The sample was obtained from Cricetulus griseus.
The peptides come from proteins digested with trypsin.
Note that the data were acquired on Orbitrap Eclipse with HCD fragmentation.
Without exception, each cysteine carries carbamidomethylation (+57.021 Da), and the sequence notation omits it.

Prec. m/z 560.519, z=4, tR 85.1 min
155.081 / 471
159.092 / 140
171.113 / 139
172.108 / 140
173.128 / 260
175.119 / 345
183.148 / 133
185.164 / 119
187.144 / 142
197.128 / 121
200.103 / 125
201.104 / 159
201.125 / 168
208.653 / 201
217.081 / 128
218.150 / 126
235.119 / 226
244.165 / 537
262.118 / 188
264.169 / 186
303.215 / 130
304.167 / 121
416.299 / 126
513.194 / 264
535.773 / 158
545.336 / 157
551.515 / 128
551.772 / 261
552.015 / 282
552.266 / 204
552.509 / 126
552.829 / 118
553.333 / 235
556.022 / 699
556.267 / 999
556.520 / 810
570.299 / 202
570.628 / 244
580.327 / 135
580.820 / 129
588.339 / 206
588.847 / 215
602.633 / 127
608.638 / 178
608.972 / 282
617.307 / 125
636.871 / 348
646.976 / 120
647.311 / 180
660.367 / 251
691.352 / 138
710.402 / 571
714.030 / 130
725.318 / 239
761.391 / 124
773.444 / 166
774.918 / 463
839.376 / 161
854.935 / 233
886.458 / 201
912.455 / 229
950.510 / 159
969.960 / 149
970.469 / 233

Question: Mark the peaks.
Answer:
a2 172.108
y1 175.119
b2 200.103
y3(2+) 208.653
int(TD) 217.081
y4-H2O(2+) 264.169
y2 303.215
y3 416.299
b5-H2O 513.194
y4 545.336
p-H2O(4+) 556.022
p-NH3(4+) 556.267
p-NH3(4+) 13C 556.520
y13(3+) 570.299
y9(2+) 580.327
y14(3+) 608.638
y14(3+) 13C 608.972
y10(2+) 636.871
y15(3+) 646.976
y15(3+) 13C 647.311
y5 660.367
y11(2+) 710.402
y6 773.444
y12(2+) 774.918
y13(2+) 854.935
y14(2+) 912.455
y15(2+) 969.960
y15(2+) 13C 970.469

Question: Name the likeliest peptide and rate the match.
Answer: QATDDCEFLRTELDELKR
Est. probability: 0.99